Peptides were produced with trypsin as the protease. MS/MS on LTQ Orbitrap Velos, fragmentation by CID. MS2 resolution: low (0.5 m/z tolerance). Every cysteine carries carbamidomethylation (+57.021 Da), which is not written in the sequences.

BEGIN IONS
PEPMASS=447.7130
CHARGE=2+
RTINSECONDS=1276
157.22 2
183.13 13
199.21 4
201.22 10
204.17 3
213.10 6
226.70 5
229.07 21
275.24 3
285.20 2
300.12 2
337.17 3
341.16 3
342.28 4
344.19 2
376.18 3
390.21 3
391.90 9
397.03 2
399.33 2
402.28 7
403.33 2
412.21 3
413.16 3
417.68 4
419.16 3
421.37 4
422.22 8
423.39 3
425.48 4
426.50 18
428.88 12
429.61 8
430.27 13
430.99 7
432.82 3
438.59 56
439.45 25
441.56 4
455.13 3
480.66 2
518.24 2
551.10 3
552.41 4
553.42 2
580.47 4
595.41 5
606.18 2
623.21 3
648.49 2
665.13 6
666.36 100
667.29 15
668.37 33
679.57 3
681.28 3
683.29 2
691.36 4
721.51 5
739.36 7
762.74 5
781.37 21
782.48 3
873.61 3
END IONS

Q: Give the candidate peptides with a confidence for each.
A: LDDEFAGK (99%)

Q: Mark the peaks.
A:
- y6+, 666.36
- parent-H2O++, 438.59
- b2+, 229.07
- y7+, 781.37
- y6+ isotope, 667.29
- a2+, 201.22
- y4+, 422.22
- b6+, 691.36
- y4+ isotope, 423.39
- y3+, 275.24
- y2+, 204.17
- b4-H2O+, 455.13
- y7+ isotope, 782.48
- b3+, 344.19

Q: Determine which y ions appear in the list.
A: y2, y3, y4, y6 and y7.

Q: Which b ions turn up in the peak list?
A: b2, b3 and b6.